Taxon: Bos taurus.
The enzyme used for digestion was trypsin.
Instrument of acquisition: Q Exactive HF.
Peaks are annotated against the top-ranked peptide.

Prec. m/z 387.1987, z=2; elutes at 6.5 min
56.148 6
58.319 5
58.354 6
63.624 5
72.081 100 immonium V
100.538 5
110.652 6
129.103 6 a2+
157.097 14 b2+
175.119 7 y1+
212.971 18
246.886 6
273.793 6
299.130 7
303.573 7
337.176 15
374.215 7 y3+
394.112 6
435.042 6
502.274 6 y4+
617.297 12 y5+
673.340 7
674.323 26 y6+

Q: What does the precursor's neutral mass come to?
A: First m/z − 1.00728, then × 2: 772.383 Da.

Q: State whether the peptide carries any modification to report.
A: No, none to report.

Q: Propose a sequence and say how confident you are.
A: VGDQAQR
Conf.: 0.99

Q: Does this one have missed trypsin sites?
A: It has none.

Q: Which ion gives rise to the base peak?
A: It is immonium V at m/z 72.081: the immonium ion of valine.

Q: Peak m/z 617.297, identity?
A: m/z 617.297, ion y5+, the last 5 residues (DQAQR), charge 1+.